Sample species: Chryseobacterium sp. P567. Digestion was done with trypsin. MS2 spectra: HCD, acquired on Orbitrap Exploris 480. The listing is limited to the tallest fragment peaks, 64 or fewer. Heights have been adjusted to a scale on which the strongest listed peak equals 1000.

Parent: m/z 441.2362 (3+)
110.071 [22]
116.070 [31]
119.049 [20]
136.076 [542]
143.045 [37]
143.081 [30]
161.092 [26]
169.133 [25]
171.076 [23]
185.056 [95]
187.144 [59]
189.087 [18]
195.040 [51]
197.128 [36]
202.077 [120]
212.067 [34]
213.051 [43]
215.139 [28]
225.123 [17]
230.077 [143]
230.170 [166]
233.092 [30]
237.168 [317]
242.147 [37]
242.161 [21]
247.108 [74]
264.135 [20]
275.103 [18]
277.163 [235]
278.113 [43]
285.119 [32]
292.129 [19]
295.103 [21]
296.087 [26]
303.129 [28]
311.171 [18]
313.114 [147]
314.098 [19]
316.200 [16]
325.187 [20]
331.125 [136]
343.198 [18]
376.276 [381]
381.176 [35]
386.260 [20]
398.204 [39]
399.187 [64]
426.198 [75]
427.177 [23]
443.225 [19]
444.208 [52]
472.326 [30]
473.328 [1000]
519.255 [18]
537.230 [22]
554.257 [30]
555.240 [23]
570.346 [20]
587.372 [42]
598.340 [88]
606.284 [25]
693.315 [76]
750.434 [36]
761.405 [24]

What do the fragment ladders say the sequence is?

The neutral mass of the precursor (m/z 441.2362, 3+) is 1320.687 Da.

For the y series, read from the C-terminus and start from water plus a proton (19.018):
y1 376.276: +357.258 = K(+229.16)
y2 473.328: +97.052 = P
y3 587.372: +114.044 = N
y4 750.434: +163.062 = Y
Step from the last y ion to MH+: 571.26 = an open gap

b fragments, read from the N-terminus, starting with one proton (1.007):
b2 230.077: +229.070 = a gap, perhaps D + N
b3 331.125: +101.048 = T
b4 444.208: +113.083 = L/I

Across the two ladders, b 444.208 to the complement of y 750.434: 128.06 = Q

Putting the steps together: [gap 229.070]TLQYNPK(+229.16). This is not a full sequence. Leu and Ile weigh the same, so both are written L.

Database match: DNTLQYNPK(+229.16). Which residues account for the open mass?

The gap of 229.070 is DN, calculated 229.070.
Peptide mass: 1320.688 Da (calculated).

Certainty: 0.99
Fragment assignments: {"y1": 376.276, "y2": 473.328, "y2++": 237.168, "y3": 587.372, "y4": 750.434, "b2": 230.077, "b3": 331.125, "b4": 444.208, "y3-NH3": 570.346, "b2-H2O": 212.067, "b2-NH3": 213.051, "b3-H2O": 313.114, "b3-NH3": 314.098, "b4-H2O": 426.198, "b5-H2O": 554.257, "b5-NH3": 555.240, "a3": 303.129, "internal TL-CO": 187.144, "internal TL-H2O": 197.128, "internal TL": 215.139, "internal QY-CO": 264.135, "internal YN": 278.113, "internal QY": 292.129, "internal TLQ-H2O": 325.187, "internal TLQ": 343.198, "internal LQYN": 519.255, "immonium Y": 136.076, "intact tag": 230.170}